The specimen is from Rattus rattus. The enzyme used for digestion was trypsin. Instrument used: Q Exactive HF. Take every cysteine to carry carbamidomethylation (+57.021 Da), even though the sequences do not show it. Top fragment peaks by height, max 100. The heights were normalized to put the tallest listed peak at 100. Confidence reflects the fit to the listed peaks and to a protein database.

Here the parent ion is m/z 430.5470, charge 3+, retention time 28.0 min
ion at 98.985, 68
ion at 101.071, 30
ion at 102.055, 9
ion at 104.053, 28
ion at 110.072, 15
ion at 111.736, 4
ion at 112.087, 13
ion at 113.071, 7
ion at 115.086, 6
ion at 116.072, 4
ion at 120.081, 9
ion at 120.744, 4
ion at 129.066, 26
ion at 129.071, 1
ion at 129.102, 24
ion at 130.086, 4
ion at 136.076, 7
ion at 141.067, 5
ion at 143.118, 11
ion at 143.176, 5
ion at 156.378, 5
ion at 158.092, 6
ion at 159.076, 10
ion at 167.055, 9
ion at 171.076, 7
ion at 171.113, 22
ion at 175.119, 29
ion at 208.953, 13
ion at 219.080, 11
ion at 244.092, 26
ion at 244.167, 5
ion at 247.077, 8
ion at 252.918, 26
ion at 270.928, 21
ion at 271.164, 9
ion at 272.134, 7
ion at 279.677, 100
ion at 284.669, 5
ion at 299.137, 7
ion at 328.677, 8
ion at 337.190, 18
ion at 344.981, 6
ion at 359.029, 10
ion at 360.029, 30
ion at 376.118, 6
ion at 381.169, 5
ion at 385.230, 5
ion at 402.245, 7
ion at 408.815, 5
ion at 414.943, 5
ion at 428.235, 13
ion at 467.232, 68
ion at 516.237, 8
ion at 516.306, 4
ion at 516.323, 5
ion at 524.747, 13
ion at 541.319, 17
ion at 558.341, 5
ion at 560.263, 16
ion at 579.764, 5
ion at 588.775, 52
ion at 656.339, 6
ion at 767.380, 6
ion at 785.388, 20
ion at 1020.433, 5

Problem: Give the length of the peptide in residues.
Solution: 11 residues in total.

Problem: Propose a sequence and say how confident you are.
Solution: LGADMEDLRNR (99%)

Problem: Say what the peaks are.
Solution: 101.071 (int(GA-CO)) | 102.055 (Imm-E) | 104.053 (Imm-M) | 112.087 (Imm-R-NH3) | 129.066 (int(GA)) | 143.118 (a2) | 158.092 (y1-NH3) | 171.113 (b2) | 175.119 (y1) | 244.092 (int(GAD)) | 271.164 (y4-NH3 2+) | 272.134 (y2-NH3) | 279.677 (y4 2+) | 328.677 (y5-NH3 2+) | 337.190 (y5 2+) | 376.118 (int(DME)) | 428.235 (y3-NH3) | 467.232 (y7 2+) | 516.237 (y8-NH3 2+) | 524.747 (y8 2+) | 541.319 (y4-NH3) | 558.341 (y4) | 560.263 (y9 2+) | 579.764 (y10-H2O 2+) | 588.775 (y10 2+) | 656.339 (y5-NH3) | 785.388 (y6-NH3)

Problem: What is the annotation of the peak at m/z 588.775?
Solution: Peak at m/z 588.775, assigned y10 2+: the last 10 residues (GADMEDLRNR), charge 2+.

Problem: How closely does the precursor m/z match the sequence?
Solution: Taking 430.5471 as the calculated m/z, the error equals -0.2 ppm.